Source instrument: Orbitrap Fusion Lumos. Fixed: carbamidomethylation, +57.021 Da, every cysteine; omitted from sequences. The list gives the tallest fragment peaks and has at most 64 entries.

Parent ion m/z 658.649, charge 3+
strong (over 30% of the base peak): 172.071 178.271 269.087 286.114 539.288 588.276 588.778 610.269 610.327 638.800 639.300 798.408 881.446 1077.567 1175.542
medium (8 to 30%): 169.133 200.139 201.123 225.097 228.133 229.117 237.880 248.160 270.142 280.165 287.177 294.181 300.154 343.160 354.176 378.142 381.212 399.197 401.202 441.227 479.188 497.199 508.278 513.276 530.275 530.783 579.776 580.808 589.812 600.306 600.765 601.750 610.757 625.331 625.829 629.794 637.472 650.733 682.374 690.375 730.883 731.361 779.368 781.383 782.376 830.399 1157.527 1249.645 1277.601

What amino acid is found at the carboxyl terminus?
That is lysine (K).

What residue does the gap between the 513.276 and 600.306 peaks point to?
The residue matching the gap of 87.030 is serine (S), residue mass 87.032.

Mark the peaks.
mz,ion
172.071,b2
200.139,int NL-CO
201.123,int LD-CO
225.097,int SH
228.133,int NL
229.117,int LD
248.160,y2
269.087,b3-NH3
270.142,int ATP
286.114,b3
300.154,int DLA
343.160,int NLD
378.142,int PVT(ph)
399.197,b4
401.202,int DLAT
441.227,y8-H3PO4^2+
479.188,int TPVT(ph)
497.199,b5-NH3
513.276,y4
539.288,y10-H3PO4^2+
588.276,y10^2+
588.778,y10^2+ M+1
589.812,y11-H3PO4^2+
600.306,y5
625.331,y12-H3PO4^2+
625.829,y12-H3PO4^2+ M+1
629.794,y11-H2O^2+
638.800,y11^2+
639.300,y11^2+ M+1
779.368,y14-H2O^2+
781.383,b8-H2O
782.376,b8-H2O M+1
798.408,y7
881.446,y8-H3PO4
1077.567,y10-H3PO4
1157.527,y10-H2O
1175.542,y10
1249.645,y12-H3PO4

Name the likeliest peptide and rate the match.
NGNLDLATPVT(ph)PTSHQTK
Estimated confidence: 98%